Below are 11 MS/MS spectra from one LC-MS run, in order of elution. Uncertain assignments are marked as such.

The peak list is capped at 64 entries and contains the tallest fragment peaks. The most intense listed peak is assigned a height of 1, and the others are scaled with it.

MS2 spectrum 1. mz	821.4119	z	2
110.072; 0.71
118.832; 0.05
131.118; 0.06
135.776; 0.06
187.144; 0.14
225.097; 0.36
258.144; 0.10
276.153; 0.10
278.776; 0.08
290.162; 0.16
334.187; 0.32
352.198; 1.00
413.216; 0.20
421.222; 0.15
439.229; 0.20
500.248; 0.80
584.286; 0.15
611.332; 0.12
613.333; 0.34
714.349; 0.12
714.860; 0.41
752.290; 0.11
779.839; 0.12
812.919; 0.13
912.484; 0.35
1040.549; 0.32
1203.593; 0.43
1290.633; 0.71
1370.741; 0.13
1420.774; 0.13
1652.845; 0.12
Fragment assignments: 276.153 = y2, 413.216 = y3, 500.248 = y4, 613.333 = y5, 912.484 = y8, 1040.549 = y9, 1203.593 = y10, 1290.633 = y11, 714.349 = y12^2+, 352.198 = b3, 439.229 = b4, 258.144 = y2-H2O, 334.187 = b3-H2O, 421.222 = b4-H2O, 584.286 = b5-H2O, 187.144 = a2, 225.097 = internal HS, 110.072 = H immonium
Proposed sequence: TIHSYQGQ[Deamidated]IISHEK (prob. 95%)
Theoretical neutral mass: 1640.8158 Da | Mass error: -4.0 ppm | Precursor neutral mass: 1640.809 Da | Residues whose order the peaks leave open: T1-I2, G7-I9, E13-K14

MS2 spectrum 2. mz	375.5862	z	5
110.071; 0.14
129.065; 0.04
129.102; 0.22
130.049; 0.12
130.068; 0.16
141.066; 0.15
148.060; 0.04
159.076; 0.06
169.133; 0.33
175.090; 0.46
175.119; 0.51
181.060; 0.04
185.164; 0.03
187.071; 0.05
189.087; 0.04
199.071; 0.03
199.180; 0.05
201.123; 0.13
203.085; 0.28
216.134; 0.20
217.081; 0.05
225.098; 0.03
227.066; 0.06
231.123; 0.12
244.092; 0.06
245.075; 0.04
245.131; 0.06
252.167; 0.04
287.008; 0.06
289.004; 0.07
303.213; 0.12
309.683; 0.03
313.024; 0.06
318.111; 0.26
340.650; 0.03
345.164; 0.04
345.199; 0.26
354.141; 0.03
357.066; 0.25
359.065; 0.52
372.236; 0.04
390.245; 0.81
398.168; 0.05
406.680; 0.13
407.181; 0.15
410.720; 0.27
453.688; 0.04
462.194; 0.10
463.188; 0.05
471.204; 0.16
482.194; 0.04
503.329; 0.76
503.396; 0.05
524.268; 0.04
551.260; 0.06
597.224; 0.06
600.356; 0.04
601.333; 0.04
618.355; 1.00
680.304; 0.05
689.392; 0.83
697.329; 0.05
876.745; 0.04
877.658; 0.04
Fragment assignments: 175.119 = y1, 303.213 = y2, 390.245 = y3, 503.329 = y4, 252.167 = y4^2+, 618.355 = y5, 309.683 = y5^2+, 689.392 = y6, 345.199 = y6^2+, 410.720 = y7^2+, 216.134 = b2, 697.329 = b6, 406.680 = b7^2+, 471.204 = b8^2+, 372.236 = y3-H2O, 601.333 = y5-NH3, 551.260 = b5-H2O, 680.304 = b6-NH3, 340.650 = b6-NH3^2+, 398.168 = b7-NH3^2+, 462.194 = b8-H2O^2+, 159.076 = internal AD-CO, 175.090 = internal MA-CO, 187.071 = internal AD, 189.087 = internal SE-CO, 199.071 = internal SE-H2O, 201.123 = internal IS, 203.085 = internal MA, 217.081 = internal SE, 225.098 = internal HS, 227.066 = internal DE-H2O, 244.092 = internal QD, 245.075 = internal DE, 245.131 = internal LM, 318.111 = internal MAD, 354.141 = internal HSE, 110.071 = H immonium
Proposed sequence: SKHSEQDELMADISKR (prob. 99%)
Theoretical neutral mass: 1872.9000 Da | Mass error: -2.9 ppm | Precursor neutral mass: 1872.895 Da | Residues whose order the peaks leave open: S1-K2, H3-Q6

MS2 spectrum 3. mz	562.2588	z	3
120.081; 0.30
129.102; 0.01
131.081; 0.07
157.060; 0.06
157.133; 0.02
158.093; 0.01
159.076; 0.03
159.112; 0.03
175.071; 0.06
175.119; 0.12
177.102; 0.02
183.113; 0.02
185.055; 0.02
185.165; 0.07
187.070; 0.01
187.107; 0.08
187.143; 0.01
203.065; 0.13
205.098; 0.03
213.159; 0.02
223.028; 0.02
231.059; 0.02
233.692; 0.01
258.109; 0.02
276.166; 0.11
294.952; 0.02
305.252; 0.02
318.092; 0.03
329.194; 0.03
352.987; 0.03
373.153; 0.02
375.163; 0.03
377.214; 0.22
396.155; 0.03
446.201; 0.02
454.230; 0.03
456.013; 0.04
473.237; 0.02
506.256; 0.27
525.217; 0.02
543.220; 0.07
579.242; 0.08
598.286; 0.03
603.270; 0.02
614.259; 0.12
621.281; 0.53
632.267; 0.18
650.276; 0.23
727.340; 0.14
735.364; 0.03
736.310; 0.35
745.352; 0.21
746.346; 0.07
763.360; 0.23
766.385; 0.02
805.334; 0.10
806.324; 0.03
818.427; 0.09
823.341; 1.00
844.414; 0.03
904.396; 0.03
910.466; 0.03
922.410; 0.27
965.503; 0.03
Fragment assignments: 175.119 = y1, 276.166 = y2, 377.214 = y3, 506.256 = y4, 621.281 = y5, 736.310 = y6, 823.341 = y7, 922.410 = y8, 205.098 = b2, 579.242 = b6, 650.276 = b7, 763.360 = b8, 158.093 = y1-NH3, 603.270 = y5-H2O, 805.334 = y7-H2O, 904.396 = y8-H2O, 375.163 = b4-H2O, 446.201 = b5-H2O, 632.267 = b7-H2O, 745.352 = b8-H2O, 844.414 = b9-H2O, 177.102 = a2, 735.364 = a8, 159.076 = internal AD-CO, 159.112 = internal VS-CO, 175.071 = internal SD-CO, 185.055 = internal SD-H2O, 185.165 = internal LV-CO, 187.070 = internal AD, 187.107 = internal VS, 203.065 = internal SD, 213.159 = internal LV, 231.059 = internal DD, 258.109 = internal ADA, 318.092 = internal SDD, 120.081 = F immonium
Proposed sequence: FGSTADALVSDDETTR (prob. 99%)
Theoretical neutral mass: 1683.7588 Da | Mass error: -2.5 ppm | Precursor neutral mass: 1683.755 Da | Residues whose order the peaks leave open: F1-G2, S3-D6

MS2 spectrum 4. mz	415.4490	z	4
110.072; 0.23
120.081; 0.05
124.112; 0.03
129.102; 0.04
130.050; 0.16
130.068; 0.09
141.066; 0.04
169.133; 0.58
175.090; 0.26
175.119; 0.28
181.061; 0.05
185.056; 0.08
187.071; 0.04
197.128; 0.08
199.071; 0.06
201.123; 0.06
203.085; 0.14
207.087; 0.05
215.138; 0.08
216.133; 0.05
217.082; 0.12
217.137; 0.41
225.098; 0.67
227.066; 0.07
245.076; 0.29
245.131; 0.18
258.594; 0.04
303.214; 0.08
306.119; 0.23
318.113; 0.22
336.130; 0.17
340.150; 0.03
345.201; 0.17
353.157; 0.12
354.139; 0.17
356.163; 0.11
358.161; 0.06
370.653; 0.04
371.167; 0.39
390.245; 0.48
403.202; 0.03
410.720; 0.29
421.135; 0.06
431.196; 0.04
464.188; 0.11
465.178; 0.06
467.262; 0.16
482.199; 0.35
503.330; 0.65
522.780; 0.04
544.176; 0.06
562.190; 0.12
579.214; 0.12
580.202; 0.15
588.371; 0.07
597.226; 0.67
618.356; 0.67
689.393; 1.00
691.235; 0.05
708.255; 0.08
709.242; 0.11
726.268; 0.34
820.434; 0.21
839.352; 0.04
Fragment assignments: 175.119 = y1, 303.214 = y2, 390.245 = y3, 503.330 = y4, 618.356 = y5, 689.393 = y6, 345.201 = y6^2+, 820.434 = y7, 410.720 = y7^2+, 467.262 = y8^2+, 225.098 = b2, 354.139 = b3, 482.199 = b4, 597.226 = b5, 726.268 = b6, 839.352 = b7, 522.780 = y9-H2O^2+, 207.087 = b2-H2O, 336.130 = b3-H2O, 464.188 = b4-H2O, 579.214 = b5-H2O, 580.202 = b5-NH3, 708.255 = b6-H2O, 709.242 = b6-NH3, 175.090 = internal MA-CO, 187.071 = internal AD, 199.071 = internal SE-H2O, 201.123 = internal IS, 203.085 = internal MA, 216.133 = internal SK, 217.082 = internal SE, 217.137 = internal LM-CO, 227.066 = internal DE-H2O, 245.076 = internal DE, 245.131 = internal LM, 318.113 = internal MAD, 340.150 = internal DEL-H2O, 358.161 = internal DEL, 431.196 = internal LMAD, 110.072 = H immonium
Proposed sequence: HSEQDELMADISKR (prob. 70%) / HSEQN[Deamidated]ELMADISKR (prob. 20%)
More than one sequence is compatible with the scan.
Precursor neutral mass: 1657.767 Da

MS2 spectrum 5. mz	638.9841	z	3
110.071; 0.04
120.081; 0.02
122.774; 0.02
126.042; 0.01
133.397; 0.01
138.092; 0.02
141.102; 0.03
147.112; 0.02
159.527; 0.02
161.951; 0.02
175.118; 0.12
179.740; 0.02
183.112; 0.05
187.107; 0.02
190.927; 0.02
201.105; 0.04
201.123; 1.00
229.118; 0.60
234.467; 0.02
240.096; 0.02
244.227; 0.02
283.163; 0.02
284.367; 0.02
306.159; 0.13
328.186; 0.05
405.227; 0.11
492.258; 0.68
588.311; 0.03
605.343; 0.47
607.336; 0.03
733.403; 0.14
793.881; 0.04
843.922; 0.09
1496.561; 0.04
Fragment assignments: 175.118 = y1, 306.159 = y2, 405.227 = y3, 492.258 = y4, 605.343 = y5, 733.403 = y6, 793.881 = y14^2+, 229.118 = b2, 328.186 = b3, 588.311 = y5-NH3, 201.123 = a2, 187.107 = internal VS, 110.071 = H immonium
Proposed sequence: DLVSIHTDGNEQLSVMR picked at isotope +1 (prob. 90%)
Theoretical neutral mass: 1912.9313 Da | Precursor neutral mass: 1913.930 Da (M+1 peak) | Residues whose order the peaks leave open: D1-L2, S4-E11

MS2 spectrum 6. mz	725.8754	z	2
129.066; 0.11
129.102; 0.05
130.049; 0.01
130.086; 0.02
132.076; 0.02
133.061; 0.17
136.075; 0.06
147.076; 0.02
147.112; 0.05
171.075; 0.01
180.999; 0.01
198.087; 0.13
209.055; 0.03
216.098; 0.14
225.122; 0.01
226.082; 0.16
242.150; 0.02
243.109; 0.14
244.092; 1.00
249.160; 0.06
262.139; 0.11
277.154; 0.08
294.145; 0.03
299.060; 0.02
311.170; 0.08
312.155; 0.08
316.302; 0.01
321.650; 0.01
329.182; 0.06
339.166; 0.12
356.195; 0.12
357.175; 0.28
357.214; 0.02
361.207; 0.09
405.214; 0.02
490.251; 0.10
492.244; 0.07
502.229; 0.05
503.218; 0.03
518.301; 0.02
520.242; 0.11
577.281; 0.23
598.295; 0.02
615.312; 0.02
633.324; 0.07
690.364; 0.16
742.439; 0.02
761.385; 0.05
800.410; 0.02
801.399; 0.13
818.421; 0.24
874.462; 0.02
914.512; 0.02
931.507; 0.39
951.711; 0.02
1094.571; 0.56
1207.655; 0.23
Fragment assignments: 147.112 = y1, 262.139 = y2, 361.207 = y3, 490.251 = y4, 577.281 = y5, 690.364 = y6, 818.421 = y7, 931.507 = y8, 1094.571 = y9, 1207.655 = y10, 244.092 = b2, 357.175 = b3, 520.242 = b4, 633.324 = b5, 761.385 = b6, 874.462 = b7, 129.102 = y1-H2O, 130.086 = y1-NH3, 800.410 = y7-H2O, 801.399 = y7-NH3, 226.082 = b2-H2O, 339.166 = b3-H2O, 502.229 = b4-H2O, 503.218 = b4-NH3, 615.312 = b5-H2O, 216.098 = a2, 329.182 = a3, 492.244 = a4, 242.150 = internal QI, 249.160 = internal IY-CO, 277.154 = internal IY, 405.214 = internal QIY, 136.075 = Y immonium
Proposed sequence: N[Deamidated]QIYIQLSEVDK (prob. 85%) / NQ[Deamidated]IYIQLSEVDK (prob. 15%)
These differ only in where the modification sits.
Theoretical neutral mass: 1449.7351 Da | Mass error: +0.8 ppm | Precursor neutral mass: 1449.736 Da | Residues whose order the peaks leave open: N1-Q2

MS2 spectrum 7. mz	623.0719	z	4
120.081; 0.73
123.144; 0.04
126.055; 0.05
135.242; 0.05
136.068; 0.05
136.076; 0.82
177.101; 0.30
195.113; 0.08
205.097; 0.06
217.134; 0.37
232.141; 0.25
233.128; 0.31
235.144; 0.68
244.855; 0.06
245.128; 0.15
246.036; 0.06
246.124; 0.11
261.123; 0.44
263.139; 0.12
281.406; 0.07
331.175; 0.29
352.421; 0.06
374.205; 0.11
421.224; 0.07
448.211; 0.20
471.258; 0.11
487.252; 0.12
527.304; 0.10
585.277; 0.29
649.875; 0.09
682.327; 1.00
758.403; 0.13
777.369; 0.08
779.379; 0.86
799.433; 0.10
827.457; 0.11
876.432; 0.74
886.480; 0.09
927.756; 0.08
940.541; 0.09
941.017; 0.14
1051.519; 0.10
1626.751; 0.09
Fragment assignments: 232.141 = y2, 448.211 = y4, 585.277 = y5, 682.327 = y6, 779.379 = y7, 876.432 = y8, 177.101 = internal GF-CO, 195.113 = internal PP, 205.097 = internal GF, 217.134 = internal FP-CO, 233.128 = internal PY-CO, 245.128 = internal FP, 261.123 = internal PY, 374.205 = internal PYL, 471.258 = internal PPYL, 120.081 = F immonium, 136.076 = Y immonium
Proposed sequence: [Carbamyl]-GFPPYLPPRPGFFPPPPHSEGR (prob. 90%)
Theoretical neutral mass: 2488.2440 Da | Mass error: +5.8 ppm | Precursor neutral mass: 2488.258 Da | Residues whose order the peaks leave open: G1-P14, S19-E20, G21-R22

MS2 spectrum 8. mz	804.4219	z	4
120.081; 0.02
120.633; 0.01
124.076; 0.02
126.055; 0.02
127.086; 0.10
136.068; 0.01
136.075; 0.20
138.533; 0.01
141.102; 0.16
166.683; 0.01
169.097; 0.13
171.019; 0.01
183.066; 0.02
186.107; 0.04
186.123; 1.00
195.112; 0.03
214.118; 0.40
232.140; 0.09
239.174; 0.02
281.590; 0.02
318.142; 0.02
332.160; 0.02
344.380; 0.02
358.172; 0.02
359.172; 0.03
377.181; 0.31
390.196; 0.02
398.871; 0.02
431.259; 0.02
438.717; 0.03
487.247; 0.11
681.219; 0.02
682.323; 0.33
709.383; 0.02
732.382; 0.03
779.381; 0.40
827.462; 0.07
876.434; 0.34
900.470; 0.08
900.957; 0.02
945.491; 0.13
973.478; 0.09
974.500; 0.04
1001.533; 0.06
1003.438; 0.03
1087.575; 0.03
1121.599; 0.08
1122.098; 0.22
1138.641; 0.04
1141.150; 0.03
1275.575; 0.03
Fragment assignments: 232.140 = y2, 682.323 = y6, 779.381 = y7, 390.196 = y7^2+, 876.434 = y8, 438.717 = y8^2+, 900.470 = y24^3+, 973.478 = b8, 487.247 = b8^2+, 974.500 = b17^2+, 1121.599 = b19^2+, 945.491 = a8, 358.172 = internal YPP, 120.081 = F immonium, 136.075 = Y immonium
Proposed sequence: [Acetyl]-NVYPPRGFPPYLPPRPGFFPPPPHSEGR (prob. 90%)
Theoretical neutral mass: 3213.6301 Da | Mass error: +8.8 ppm | Precursor neutral mass: 3213.658 Da | Residues whose order the peaks leave open: N1-P4, P5-F8, P9-G17, P23-E26, G27-R28

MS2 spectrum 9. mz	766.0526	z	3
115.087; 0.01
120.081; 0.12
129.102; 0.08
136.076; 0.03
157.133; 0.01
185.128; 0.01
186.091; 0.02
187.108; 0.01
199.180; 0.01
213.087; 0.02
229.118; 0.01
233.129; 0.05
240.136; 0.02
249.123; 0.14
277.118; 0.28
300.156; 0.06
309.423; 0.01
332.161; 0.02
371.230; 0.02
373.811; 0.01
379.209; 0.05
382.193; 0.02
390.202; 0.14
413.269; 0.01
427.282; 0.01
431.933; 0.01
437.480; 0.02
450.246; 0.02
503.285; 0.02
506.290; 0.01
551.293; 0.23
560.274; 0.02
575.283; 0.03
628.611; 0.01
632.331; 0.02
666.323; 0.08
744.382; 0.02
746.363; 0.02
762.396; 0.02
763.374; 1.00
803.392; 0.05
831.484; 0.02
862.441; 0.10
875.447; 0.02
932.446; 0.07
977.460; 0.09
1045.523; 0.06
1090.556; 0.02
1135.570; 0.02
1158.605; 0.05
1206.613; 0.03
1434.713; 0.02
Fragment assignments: 379.209 = y3, 450.246 = y4, 551.293 = y5, 666.323 = y6, 763.374 = y7, 382.193 = y7^2+, 862.441 = y8, 977.460 = y9, 1090.556 = y10, 277.118 = b2, 390.202 = b3, 503.285 = b4, 632.331 = b5, 875.447 = b7, 1135.570 = b9, 1206.613 = b10, 1434.713 = b12, 249.123 = a2, 157.133 = internal AL-CO, 185.128 = internal AL, 213.087 = internal DP, 229.118 = internal LD, 300.156 = internal ALD, 332.161 = internal PYA, 371.230 = internal LEK, 560.274 = internal PYALD, 120.081 = F immonium, 136.076 = Y immonium
Proposed sequence: FELLEKDPYALDVPN[Deamidated]TAFGR (prob. 99%)
Theoretical neutral mass: 2295.1423 Da | Mass error: -2.8 ppm | Precursor neutral mass: 2295.136 Da | Residues whose order the peaks leave open: F1-E2, K6-D7, P8-Y9, F18-R20

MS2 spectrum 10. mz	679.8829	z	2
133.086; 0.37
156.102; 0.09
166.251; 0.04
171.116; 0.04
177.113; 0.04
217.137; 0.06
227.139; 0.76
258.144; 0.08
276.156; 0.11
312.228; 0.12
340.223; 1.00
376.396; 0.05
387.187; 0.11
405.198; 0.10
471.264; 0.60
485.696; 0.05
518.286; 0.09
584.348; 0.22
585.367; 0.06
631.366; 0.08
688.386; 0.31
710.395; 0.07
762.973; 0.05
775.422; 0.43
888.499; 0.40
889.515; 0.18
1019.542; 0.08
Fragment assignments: 276.156 = y2, 405.198 = y3, 518.286 = y4, 631.366 = y5, 688.386 = y6, 775.422 = y7, 888.499 = y8, 1019.542 = y9, 156.102 = b1, 227.139 = b2, 340.223 = b3, 471.264 = b4, 584.348 = b5, 258.144 = y2-H2O, 387.187 = y3-H2O, 710.395 = b7-H2O, 312.228 = a3
Proposed sequence: [Acetyl]-LALMLSGLIEEK (prob. 99%)
Theoretical neutral mass: 1357.7527 Da | Mass error: -1.1 ppm | Precursor neutral mass: 1357.751 Da | Residues whose order the peaks leave open: E11-K12

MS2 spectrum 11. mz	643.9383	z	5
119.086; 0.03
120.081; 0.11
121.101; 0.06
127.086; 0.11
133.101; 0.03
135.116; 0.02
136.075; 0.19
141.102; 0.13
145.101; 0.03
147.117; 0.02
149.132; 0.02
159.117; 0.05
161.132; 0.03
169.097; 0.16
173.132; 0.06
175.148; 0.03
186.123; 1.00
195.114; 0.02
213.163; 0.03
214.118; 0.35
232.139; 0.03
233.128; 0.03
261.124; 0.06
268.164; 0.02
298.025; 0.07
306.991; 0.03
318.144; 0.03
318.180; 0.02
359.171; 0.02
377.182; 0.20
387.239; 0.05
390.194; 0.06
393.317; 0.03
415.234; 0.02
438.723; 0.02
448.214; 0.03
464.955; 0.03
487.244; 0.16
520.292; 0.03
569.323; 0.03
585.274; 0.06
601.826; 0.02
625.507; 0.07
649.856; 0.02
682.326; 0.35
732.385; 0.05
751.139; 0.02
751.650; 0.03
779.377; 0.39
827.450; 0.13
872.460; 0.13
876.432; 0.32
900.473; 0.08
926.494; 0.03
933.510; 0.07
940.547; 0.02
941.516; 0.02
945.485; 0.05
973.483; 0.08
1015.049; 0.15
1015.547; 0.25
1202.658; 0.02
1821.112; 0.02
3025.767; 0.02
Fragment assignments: 232.139 = y2, 448.214 = y4, 585.274 = y5, 682.326 = y6, 779.377 = y7, 390.194 = y7^2+, 876.432 = y8, 438.723 = y8^2+, 973.483 = y9, 487.244 = y9^2+, 900.473 = y24^3+, 120.081 = F immonium, 136.075 = Y immonium
Proposed sequence: [Carbamyl]-NVYPPRGFPPYLPPRPGFFPPPPHSEGR (prob. 90%)
Theoretical neutral mass: 3214.6253 Da | Mass error: +9.2 ppm | Precursor neutral mass: 3214.655 Da | Residues whose order the peaks leave open: N1-P4, P5-F19, S25-E26, G27-R28

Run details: The sample under study is from Homo sapiens. The protease here was trypsin. Fragment ions were generated by HCD.